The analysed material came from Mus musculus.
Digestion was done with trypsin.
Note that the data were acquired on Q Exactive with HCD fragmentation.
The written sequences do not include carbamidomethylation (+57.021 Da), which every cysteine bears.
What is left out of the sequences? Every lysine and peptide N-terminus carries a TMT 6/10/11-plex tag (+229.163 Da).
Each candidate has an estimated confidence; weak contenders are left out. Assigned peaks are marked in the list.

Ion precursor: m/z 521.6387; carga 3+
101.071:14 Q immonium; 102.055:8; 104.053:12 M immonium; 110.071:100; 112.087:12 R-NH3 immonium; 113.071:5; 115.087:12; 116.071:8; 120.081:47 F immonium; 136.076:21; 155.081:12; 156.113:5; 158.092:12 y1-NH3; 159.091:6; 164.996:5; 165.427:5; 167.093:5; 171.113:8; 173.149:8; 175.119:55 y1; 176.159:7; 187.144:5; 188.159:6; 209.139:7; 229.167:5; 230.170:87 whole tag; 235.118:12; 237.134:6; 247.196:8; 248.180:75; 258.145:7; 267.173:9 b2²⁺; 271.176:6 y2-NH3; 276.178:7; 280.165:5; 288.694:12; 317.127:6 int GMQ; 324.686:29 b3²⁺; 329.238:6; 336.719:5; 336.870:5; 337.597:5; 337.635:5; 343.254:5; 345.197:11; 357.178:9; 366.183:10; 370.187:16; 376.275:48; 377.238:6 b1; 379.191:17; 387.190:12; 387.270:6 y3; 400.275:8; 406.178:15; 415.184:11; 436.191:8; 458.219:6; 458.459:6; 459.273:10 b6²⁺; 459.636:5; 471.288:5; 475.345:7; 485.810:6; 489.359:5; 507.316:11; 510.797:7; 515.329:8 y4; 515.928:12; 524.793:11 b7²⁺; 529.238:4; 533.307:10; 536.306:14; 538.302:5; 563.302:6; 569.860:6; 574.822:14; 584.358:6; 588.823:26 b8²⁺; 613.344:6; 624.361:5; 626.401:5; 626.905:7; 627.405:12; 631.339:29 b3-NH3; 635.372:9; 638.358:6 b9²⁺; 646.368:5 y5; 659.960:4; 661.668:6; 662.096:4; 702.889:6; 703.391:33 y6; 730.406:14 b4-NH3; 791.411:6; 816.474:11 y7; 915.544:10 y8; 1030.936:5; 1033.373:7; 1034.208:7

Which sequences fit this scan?
FRDVLGMQVLR
P(correct): 0.99

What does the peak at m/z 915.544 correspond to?
The signal at m/z 915.544 corresponds to y8, namely the last 8 residues (VLGMQVLR), charge 1+.

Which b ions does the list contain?
b1, b2, b3, b6, b7, b8 and b9.